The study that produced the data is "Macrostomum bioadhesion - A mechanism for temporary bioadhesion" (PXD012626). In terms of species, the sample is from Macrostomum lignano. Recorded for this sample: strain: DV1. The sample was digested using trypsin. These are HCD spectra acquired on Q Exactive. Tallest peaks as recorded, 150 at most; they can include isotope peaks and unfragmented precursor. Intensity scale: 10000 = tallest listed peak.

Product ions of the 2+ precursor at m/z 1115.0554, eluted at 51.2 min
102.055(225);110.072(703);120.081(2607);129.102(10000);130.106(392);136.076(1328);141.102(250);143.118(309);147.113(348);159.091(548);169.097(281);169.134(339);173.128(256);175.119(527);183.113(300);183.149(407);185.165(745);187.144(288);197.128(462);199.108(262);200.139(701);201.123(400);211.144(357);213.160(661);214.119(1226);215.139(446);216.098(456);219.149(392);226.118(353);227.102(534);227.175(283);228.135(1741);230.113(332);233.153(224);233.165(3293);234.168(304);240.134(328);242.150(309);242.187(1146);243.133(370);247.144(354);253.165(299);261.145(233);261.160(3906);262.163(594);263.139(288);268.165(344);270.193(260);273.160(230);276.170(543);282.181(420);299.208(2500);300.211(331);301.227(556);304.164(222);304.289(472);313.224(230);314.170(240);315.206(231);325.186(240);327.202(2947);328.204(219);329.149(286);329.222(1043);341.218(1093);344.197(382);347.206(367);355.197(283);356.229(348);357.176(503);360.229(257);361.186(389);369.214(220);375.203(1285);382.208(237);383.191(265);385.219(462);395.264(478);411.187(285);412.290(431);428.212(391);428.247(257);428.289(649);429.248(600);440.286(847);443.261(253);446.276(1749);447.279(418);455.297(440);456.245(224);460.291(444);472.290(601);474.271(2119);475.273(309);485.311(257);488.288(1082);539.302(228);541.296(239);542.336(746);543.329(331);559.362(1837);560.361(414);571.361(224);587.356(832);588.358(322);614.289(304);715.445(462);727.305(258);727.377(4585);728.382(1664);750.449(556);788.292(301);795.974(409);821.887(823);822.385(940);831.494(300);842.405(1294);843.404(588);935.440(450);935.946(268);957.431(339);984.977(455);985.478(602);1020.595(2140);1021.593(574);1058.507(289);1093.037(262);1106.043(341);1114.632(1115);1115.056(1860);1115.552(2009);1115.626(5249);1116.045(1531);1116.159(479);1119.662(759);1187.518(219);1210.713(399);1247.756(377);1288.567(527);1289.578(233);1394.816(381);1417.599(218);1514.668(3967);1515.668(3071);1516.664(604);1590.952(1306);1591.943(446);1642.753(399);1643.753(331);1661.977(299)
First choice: LFVGGLKPETTEDDLREYF, near certain, 99%
Modifications: none; Formula: C102H153N23O33; Theoretical neutral mass: 2228.1001 Da; Precursor error: -1.7 ppm; Intensity explained: 51%; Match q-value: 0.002; Neutral mass: 2228.096 Da; Termini: one end was not made by the enzyme; Order taken from the database: T11-E12, R16-E17, Y18-F19
Peak labels:
* 102.055 = E immonium
* 120.081 = F immonium
* 136.076 = Y immonium
* 214.119 = int. VGG
* 228.135 = int. GGL
* 233.165 = a2
* 234.168 = a2 13C
* 261.160 = b2
* 262.163 = b2 13C
* 299.208 = int. GLK
* 300.211 = int. GLK 13C
* 304.164 = int. FVG
* 327.202 = int. VGGL
* 328.204 = int. VGGL 13C
* 329.149 = y2
* 355.197 = int. KPE
* 356.229 = int. GGLK
* 360.229 = b3
* 361.186 = int. FVGG
* 385.219 = int. DLR
* 446.276 = a5
* 447.279 = a5 13C
* 456.245 = int. KPET
* 474.271 = b5
* 475.273 = b5 13C
* 559.362 = a6
* 560.361 = a6 13C
* 587.356 = b6
* 588.358 = b6 13C
* 614.289 = y4
* 715.445 = b7
* 727.377 = y5
* 728.382 = y5 13C
* 821.887 = y13^2+
* 822.385 = y13^2+ 13C
* 842.405 = y6
* 843.404 = y6 13C
* 935.440 = y16^2+
* 935.946 = y16^2+ 13C
* 957.431 = y7
* 984.977 = y17^2+
* 985.478 = y17^2+ 13C
* 1058.507 = y18^2+
* 1106.043 = prec-H2O^2+
* 1115.056 = prec^2+
* 1115.552 = prec^2+ 13C
* 1116.045 = prec^2+ 13C2
* 1187.518 = y9
* 1288.567 = y10
* 1289.578 = y10 13C
* 1417.599 = y11
* 1514.668 = y12
* 1515.668 = y12 13C
* 1516.664 = y12 13C2
* 1642.753 = y13
* 1643.753 = y13 13C